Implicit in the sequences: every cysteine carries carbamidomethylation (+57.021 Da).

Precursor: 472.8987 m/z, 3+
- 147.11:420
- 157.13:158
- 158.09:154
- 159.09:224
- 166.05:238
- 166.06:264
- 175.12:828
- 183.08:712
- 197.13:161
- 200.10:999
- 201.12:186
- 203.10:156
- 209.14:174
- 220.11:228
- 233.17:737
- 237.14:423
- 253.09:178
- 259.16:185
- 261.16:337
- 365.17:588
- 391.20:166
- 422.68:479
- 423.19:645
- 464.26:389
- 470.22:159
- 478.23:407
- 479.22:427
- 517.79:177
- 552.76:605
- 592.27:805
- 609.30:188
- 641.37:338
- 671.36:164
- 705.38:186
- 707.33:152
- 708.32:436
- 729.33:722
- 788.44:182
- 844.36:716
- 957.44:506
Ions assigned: {"y1-NH3": 158.09, "y1": 175.12, "b2-NH3": 183.08, "b2": 200.10, "IF-CO internal": 233.17, "DH internal": 253.09, "IF internal": 261.16, "y6++": 365.17, "y3": 391.20, "y7++": 422.68, "y8-H2O++": 470.22, "y4": 478.23, "y8++": 479.22, "y9++": 552.76, "y5": 592.27, "y10++": 609.30, "y6": 729.33, "y7": 844.36, "y8": 957.44}
Potential peptides:
  AQIFLDHNSSER (prob. 90%)
Modified residues: none; Calculated monoisotopic mass: 1415.6793 Da; Mass error: -3.6 ppm; Matched intensity: 64%; Bonds covered: 9 of 11; Source protein: Phosphoribosylformylglycinamidine synthase (A0A8R1WNH8); Position in protein: 1186-1197; Organism: Bombyx mori; Neutral mass: 1415.674 Da; Order not shown by the fragments: A1-Q2, S10-E11

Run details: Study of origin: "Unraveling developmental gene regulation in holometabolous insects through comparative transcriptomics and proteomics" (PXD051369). Sample source (organism): Bombyx mori. Experimental condition: material: whole animal; time: pupa, day 3 post-pupation; stage: pupa. The digestion used trypsin. Spectra were acquired by HCD fragmentation; the instrument was Orbitrap Exploris 480.